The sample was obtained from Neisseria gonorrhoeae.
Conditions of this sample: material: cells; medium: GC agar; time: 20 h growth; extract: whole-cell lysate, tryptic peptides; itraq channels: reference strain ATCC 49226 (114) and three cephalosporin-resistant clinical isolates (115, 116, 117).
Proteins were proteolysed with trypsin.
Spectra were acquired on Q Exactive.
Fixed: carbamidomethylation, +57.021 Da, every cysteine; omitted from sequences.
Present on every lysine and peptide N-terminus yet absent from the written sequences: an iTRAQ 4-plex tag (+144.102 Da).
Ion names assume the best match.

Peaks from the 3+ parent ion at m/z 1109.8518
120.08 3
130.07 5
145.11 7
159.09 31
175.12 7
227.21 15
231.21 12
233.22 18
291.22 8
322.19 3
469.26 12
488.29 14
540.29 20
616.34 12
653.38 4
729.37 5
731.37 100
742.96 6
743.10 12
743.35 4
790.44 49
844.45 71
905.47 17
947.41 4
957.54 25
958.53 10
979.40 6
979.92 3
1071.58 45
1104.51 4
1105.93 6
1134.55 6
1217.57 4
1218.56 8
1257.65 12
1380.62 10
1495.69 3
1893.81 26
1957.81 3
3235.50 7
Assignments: Imm-F (120.08), tag ion (145.11), Imm-W (159.09), y1 (175.12), y2 (322.19), y3 (469.26), b3 (488.29), y4 (540.29), b4 (616.34), y5 (653.38), b5 (731.37), y6 (790.44), b6 (844.45), y7 (905.47), b7 (957.54), y16++ (979.40), b8 (1071.58), y10-CH4SO (1217.57), b9 (1257.65), y16-CH4SO (1893.81), y16 (1957.81)
Ranking:
1. LTEQDILNWIGPEDDYM[Oxidation]NDDHLAFFR, near certain, 99%
PTMs: oxidation on M17 | Formula: C146[13C]3H215N36[15N]O48S | Mass error: +0.7 ppm | Matched intensity: 76% | Species: Neisseria gonorrhoeae | Order not shown by the fragments: L1-E3, G11-D19